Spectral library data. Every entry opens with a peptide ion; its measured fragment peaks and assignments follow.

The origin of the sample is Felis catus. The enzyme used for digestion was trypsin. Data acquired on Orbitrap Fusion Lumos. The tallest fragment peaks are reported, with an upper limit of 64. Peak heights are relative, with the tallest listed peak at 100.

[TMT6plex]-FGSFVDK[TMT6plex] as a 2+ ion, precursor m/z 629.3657
110.071 10
120.080 7 imm(F)
136.075 9
144.189 3
159.092 3
173.149 6
175.118 12
175.155 3
178.240 7
183.149 3
184.566 3
188.159 9
203.320 3
229.439 4
230.170 100 whole tag
248.180 4
273.211 3
280.165 4
319.142 3
331.217 3
349.243 12 a1
359.212 15
367.229 4
376.275 83 y1
377.238 21 b1
433.293 4
434.259 10 b2
456.263 4
466.230 4
472.294 5
477.322 5
489.359 5
491.302 11 y2
493.295 5 a3
521.291 15 b3
530.327 4
546.382 4
548.359 4
586.384 4
590.368 8 y3
592.325 5
597.873 4
614.366 4
620.358 6 prec-H2O 2+
634.333 4
640.365 8 a4
650.358 4
651.902 4
668.358 18 b4
737.436 9 y4
739.433 4 a5
767.426 11 b5
786.527 16
803.444 4
824.474 10 y5
881.489 36 y6
882.453 52 b6
900.462 16
1028.555 26
1082.566 5
1099.593 56
1100.594 72
1102.602 37
1103.601 55
Confidence: high, 99%

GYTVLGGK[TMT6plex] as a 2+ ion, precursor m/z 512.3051
102.055 2
110.071 6
120.080 2
133.043 6
136.075 8 imm(Y)
155.117 2
173.128 8 internal TV-CO
175.118 2
183.112 2 internal TV-H2O
185.164 2 internal VL-CO
193.097 13 a2
201.123 4 internal TV
213.159 1 internal VL
221.091 13 b2
230.169 20 whole tag
249.159 1
276.134 3
277.118 2
278.113 2
302.204 1 y4 2+
304.128 36 b3-H2O
313.243 2
322.139 21 b3
345.197 1
372.191 1
375.202 9
376.275 16 y1
390.201 2
403.196 11 b4-H2O
417.211 3
421.207 3 b4
430.249 12
433.296 16 y2
480.316 9
488.285 1
488.805 2
490.317 100 y3
501.322 3
502.301 5
503.283 1
528.332 2
529.317 14
536.304 2
546.343 2
587.333 3
598.338 8
603.401 68 y4
604.359 9
608.341 1
608.842 5
661.352 5
689.346 20
702.468 11 y5
715.391 2
716.375 4
733.402 4
747.321 3
766.418 3
802.429 2
803.513 3 y6
866.477 2
868.488 2
877.456 1
926.444 3
Confidence: high, 99%